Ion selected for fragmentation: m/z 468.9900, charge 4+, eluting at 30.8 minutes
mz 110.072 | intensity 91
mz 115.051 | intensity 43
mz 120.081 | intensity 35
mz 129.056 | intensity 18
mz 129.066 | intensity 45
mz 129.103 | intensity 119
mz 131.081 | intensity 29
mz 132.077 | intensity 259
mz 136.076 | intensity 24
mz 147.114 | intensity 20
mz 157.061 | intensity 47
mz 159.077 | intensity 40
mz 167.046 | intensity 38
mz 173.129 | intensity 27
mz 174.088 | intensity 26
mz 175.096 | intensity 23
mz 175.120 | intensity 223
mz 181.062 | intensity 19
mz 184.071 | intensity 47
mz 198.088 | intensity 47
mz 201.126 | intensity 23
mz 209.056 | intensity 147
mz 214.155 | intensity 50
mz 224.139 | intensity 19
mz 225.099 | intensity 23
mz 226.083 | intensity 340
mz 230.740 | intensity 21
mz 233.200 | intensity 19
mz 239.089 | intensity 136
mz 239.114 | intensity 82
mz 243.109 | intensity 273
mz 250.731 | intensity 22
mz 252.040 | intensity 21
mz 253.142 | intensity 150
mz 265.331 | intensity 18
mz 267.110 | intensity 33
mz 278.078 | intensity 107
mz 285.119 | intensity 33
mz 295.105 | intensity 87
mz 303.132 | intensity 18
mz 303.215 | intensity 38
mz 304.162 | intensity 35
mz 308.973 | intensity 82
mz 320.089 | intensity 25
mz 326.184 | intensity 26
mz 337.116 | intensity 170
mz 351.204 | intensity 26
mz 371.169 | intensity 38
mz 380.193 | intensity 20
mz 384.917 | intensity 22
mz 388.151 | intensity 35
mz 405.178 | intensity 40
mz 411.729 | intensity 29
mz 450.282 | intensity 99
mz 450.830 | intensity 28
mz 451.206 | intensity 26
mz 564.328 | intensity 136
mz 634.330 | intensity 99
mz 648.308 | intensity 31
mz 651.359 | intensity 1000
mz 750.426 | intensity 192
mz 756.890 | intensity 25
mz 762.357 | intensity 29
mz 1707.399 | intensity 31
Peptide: NQQITHAN[Deamidated]NTVSNFKR (confidence 55%); or NQQITHANN[Deamidated]TVSNFKR (confidence 40%)
Protein: Heat shock protein 105 kDa (HSPH1, Q92598) | Position in protein: 54-69
Fragment assignments, taking the likeliest candidate: 175.120 (y1) | 303.215 (y2) | 450.282 (y3) | 564.328 (y4) | 651.359 (y5) | 326.184 (y5++) | 750.426 (y6) | 243.109 (b2) | 371.169 (b3) | 634.330 (y5-NH3) | 225.099 (b2-H2O) | 226.083 (b2-NH3) | 173.129 (TV-CO internal) | 201.126 (TV internal) | 239.114 (TH internal) | 110.072 (Imm-H) | 120.081 (Imm-F)

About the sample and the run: The sample was sourced from Homo sapiens. The sample was digested using trypsin. Precursors were fragmented using HCD.